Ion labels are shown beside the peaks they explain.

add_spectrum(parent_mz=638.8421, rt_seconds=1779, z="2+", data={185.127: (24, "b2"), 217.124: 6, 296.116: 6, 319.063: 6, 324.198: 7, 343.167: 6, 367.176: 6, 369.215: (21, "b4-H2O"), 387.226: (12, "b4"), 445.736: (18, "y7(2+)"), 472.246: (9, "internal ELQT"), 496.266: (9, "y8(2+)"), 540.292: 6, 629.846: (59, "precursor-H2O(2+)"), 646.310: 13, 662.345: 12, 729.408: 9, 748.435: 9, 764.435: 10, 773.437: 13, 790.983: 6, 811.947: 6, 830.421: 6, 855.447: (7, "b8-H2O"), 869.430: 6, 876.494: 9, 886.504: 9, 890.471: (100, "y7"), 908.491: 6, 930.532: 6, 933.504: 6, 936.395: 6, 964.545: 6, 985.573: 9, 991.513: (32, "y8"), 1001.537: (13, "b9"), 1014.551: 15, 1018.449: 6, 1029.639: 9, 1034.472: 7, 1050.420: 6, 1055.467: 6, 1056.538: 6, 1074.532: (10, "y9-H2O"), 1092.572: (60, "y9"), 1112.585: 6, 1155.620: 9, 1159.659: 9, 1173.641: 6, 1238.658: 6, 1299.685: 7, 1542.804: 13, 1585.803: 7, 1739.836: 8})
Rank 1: ALTTPFELQTR
Confidence: good
Modifications: none | Chemical formula: C57H93N15O18 | Backbone bonds with an ion: 4 of 10 | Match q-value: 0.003

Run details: Derived from Klebsiella pneumoniae subsp. pneumoniae KP5-1. The protein sample was treated with trypsin for digestion. Acquisition instrument: TripleTOF 5600.